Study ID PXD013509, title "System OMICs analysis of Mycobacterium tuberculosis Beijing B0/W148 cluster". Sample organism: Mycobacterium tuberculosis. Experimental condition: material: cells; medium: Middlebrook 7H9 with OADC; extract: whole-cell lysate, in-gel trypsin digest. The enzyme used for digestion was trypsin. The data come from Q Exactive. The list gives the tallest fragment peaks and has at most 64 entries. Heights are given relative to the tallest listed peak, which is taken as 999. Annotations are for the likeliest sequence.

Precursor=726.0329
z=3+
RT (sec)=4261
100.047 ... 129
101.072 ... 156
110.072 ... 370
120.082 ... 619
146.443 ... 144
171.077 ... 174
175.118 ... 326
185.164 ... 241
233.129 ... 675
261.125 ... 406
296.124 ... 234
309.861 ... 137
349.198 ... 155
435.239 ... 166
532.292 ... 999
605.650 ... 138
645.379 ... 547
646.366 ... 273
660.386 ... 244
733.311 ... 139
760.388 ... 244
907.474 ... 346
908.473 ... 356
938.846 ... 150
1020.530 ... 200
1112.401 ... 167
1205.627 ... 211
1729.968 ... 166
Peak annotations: {"175.12": "y1", "435.24": "y3", "532.29": "y4", "645.38": "y5", "907.47": "y7", "1205.63": "y10", "296.12": "b3-H2O", "233.13": "internal PY-CO", "261.13": "internal PY", "110.07": "imm(H)", "120.08": "imm(F)", "908.47": "y7 13C"}
Ranked matches:
1. ESPYFPLHNALFDLPPYR (90%)
Elemental formula: C105H146N24O27
Calculated mass: 2175.0789 Da
Precursor mass error: -0.9 ppm
Share of listed intensity explained: 65%
Protein's organism: Mycobacterium tuberculosis
Measured neutral mass: 2175.077 Da